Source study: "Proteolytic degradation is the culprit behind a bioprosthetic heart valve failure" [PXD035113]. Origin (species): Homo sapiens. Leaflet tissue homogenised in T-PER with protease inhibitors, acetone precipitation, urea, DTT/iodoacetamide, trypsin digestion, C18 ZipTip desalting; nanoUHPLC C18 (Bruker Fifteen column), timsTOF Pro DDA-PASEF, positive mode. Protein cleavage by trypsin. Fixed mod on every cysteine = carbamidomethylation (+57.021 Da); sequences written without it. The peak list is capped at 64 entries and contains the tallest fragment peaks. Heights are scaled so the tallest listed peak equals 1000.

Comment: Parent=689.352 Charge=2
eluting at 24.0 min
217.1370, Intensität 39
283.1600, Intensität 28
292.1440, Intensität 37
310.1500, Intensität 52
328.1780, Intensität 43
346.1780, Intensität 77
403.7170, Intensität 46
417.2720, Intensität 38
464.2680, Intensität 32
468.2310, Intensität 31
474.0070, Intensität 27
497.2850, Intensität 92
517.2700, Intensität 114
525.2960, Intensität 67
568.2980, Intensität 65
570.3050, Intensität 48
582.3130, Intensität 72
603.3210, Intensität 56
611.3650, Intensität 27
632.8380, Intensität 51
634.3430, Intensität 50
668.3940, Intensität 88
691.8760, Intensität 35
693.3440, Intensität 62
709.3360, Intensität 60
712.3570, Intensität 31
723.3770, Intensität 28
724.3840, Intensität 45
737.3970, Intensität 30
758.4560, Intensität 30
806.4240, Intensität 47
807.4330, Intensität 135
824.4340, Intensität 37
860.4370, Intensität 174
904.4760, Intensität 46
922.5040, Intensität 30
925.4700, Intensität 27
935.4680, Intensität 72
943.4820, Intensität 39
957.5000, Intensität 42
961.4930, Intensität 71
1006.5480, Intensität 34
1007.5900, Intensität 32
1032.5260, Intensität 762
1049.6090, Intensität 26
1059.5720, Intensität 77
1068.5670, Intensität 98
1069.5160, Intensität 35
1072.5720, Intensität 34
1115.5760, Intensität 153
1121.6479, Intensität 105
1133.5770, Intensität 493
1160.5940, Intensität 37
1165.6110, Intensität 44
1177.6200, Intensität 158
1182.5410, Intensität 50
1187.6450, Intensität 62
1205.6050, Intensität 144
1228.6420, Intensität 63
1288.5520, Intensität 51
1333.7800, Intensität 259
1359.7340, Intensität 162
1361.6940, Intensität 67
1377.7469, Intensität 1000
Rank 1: MLTPEHVFIHPG
Estimated confidence: 99%
Modifications: none; Calculated mass: 1376.6911 Da; Share of listed intensity explained: 41%; Bond coverage: 8 of 11; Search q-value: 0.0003; Protein match: Complement C1s subcomponent (C1S, P09871); Species: Homo sapiens; Precursor neutral mass: 1376.689 Da; Specificity: one end was not made by the enzyme; Stretches of unproven order: M1-L2, F8-I9, P11-G12
Assignments:
217.1370	a2
310.1500	y3
346.1780	b3
403.7170	y7²⁺
468.2310	y8²⁺
497.2850	internal HVFI
570.3050	y5
603.3210	b10²⁺
709.3360	b6
723.3770	internal PEHVFI
806.4240	y7
935.4680	y8
1032.5260	y9
1068.5670	b9
1115.5760	y10-H2O
1133.5770	y10
1177.6200	a10
1205.6050	b10
1228.6420	y11-H2O